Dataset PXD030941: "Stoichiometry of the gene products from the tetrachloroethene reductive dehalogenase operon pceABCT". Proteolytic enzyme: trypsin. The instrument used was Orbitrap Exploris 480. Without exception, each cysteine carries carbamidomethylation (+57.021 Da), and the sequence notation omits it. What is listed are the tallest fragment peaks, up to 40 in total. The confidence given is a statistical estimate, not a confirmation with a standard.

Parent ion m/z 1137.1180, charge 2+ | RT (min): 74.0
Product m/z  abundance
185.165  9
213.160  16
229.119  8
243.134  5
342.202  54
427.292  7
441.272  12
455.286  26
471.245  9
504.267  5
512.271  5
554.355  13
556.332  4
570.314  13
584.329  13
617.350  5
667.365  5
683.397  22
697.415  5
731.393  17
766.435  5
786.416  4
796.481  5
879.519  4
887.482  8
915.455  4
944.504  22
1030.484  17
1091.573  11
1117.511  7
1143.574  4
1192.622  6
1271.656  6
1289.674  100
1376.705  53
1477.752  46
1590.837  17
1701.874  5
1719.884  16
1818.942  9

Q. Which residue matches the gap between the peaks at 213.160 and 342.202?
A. Observed 129.042, residue mass 129.043, matched to glutamate (E).

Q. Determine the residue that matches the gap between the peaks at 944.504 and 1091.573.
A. The difference is 147.069, which corresponds to phenylalanine (F), residue mass 147.068.

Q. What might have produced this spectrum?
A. IVEIVELTSPTFGGVNLEDIK, 99%

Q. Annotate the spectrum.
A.
  185.165 a2
  213.160 b2
  229.119 internal-VE
  243.134 internal-EI
  342.202 b3
  427.292 a4
  441.272 internal-VEIV
  455.286 b4
  471.245 internal-EIVE
  504.267 y4
  554.355 b5
  617.350 y5
  683.397 b6
  731.393 y6
  796.481 b7
  879.519 b8-H2O
  887.482 y8
  944.504 y9
  1091.573 y10
  1192.622 y11
  1271.656 y12-H2O
  1289.674 y12
  1376.705 y13
  1477.752 y14
  1590.837 y15
  1701.874 y16-H2O
  1719.884 y16
  1818.942 y17